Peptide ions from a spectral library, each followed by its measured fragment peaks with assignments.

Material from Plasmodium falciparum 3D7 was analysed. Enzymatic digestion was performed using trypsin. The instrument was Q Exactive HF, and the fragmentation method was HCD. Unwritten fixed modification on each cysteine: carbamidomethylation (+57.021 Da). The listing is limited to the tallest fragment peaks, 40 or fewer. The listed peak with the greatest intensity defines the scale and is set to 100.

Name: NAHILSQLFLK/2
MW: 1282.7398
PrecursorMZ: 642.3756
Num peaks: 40
101.071 10 imm Q
110.071 100 imm H
120.081 61 imm F
129.102 37 y(1)-H2O
130.086 27 y(1)-NH3
136.076 7
138.066 10
147.113 47 y(1)
158.092 14 a(2)
159.091 17
191.092 7
209.103 11 internal AH
216.098 8 internal SQ
219.714 14
223.155 31 internal HI-CO
233.165 6 internal LF-CO
251.150 18 internal HI
260.196 27 y(2)
261.159 9 internal LF
288.108 7
305.135 36 b(3)-H2O
306.115 10
323.146 71 b(3)
329.181 16 internal LSQ
407.265 20 y(3)
436.229 22 b(4)
442.266 9 internal ILSQ
476.247 7 internal SQLF
520.349 9 y(4)
549.314 12 b(5)
549.837 16 y(9)++
579.330 6
589.333 9
692.407 7
735.440 15 y(6)
746.394 11 b(7)-H2O
764.404 15 b(7)
848.523 34 y(7)
877.489 15 b(8)
961.607 20 y(8)
Confidence: near certain

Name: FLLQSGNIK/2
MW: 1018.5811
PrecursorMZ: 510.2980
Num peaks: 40
72.081 10
84.045 7 imm Q-NH3
84.081 12 imm K-NH3
86.097 84 imm L/I
101.071 4 imm Q
102.055 5
110.072 4
120.081 100 imm F
129.102 14 y(1)-H2O
130.087 6 y(1)-NH3
131.118 4
136.076 7
147.113 13 y(1)
173.128 8
175.119 5
199.181 6
200.139 4
201.123 3
204.134 6
207.113 6
214.087 4
219.868 8
233.165 55 a(2)
242.150 6 internal LQ
244.165 14
259.103 8 internal SGN
260.197 4 y(2)
261.160 21 b(2)
341.218 51
370.134 4
374.242 3 b(3)
431.261 6 y(4)
450.061 8
453.181 4
483.218 5
518.294 20 y(5)
628.337 4
629.327 10 b(6)-NH3
646.351 11 b(6)
759.436 22 y(7)
Confidence: near certain

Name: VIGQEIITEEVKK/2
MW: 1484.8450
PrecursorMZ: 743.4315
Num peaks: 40
109.029 7
110.072 13
120.081 16
127.039 9
129.102 35 y(1)-H2O
130.086 11 y(1)-NH3
136.076 14
137.060 14
147.113 21 y(1)
167.070 34
175.119 12
178.053 7
185.165 100 a(2)
186.087 24 internal GQ
201.039 8
213.160 30 b(2)
215.139 9 internal IT
243.133 7 internal EI
275.206 13 y(2)
298.103 7
299.171 7 internal IGQ
301.106 37
315.129 24 internal GQE
360.140 8 internal TEE
374.276 8 y(3)
428.213 15 internal IGQE
459.205 9 internal TEEV
503.315 8 y(4)
622.293 15
632.360 8 y(5)
637.348 8 y(11)++
703.324 21
713.290 20
733.409 29 y(6)
734.403 8
846.492 37 y(7)
959.578 22 y(8)
960.565 8
1088.618 27 y(9)
1273.698 55 y(11)
Confidence: near certain

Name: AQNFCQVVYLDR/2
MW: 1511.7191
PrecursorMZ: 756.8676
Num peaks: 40
110.072 16
120.081 49 imm F
129.102 29
130.086 11
133.043 14 imm C(cam)
136.076 31 imm Y
141.102 13
147.113 19
166.050 18
169.097 14
169.134 14
175.119 83 y(1)
183.076 48 b(2)-NH3
197.128 9
200.103 95 b(2)
220.576 31
231.116 10
234.124 25 internal NF-CO
262.118 10 internal NF
273.120 13 y(2)-NH3
289.096 19 internal CQ
290.146 22 y(2)
297.120 19 b(3)-NH3
301.187 12
314.146 36 b(3)
388.164 11 internal CQV
403.231 32 y(3)
461.215 10 b(4)
566.293 77 y(4)
665.362 80 y(5)
764.431 51 y(6)
875.465 16 y(7)-NH3
890.419 9
892.489 56 y(7)
1052.519 100 y(8)
1199.587 58 y(9)
1209.562 10
1296.614 13 y(10)-NH3
1313.630 81 y(10)
1452.682 15
Confidence: near certain

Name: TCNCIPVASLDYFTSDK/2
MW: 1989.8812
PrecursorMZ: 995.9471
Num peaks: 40
147.112 5 y(1)
159.091 6
169.133 7 internal PV-CO
197.128 7 internal PV
227.047 5
234.091 6 a(2)
262.085 51 b(2)
268.165 8 internal PVA
275.080 28 internal CN
297.154 7
344.101 5
349.174 6 y(3)
372.096 8
376.127 17 b(3)
388.164 8 internal NCI
393.154 26
435.112 7 internal CNC
445.148 48
450.214 14 y(4)
508.161 8 a(4)
513.210 10
530.237 5
536.157 36 b(4)
541.208 5
558.231 8
583.307 16 internal PVASLD
597.290 17 y(5)
604.219 7
621.243 6
746.367 7
760.350 26 y(6)
875.376 14 y(7)
988.459 6 y(8)
1075.495 12 y(9)
1146.529 18 y(10)
1245.584 6
1324.644 9 y(12)-H2O
1325.626 6 y(12)-NH3
1342.650 100 y(12)
1455.701 6
Confidence: near certain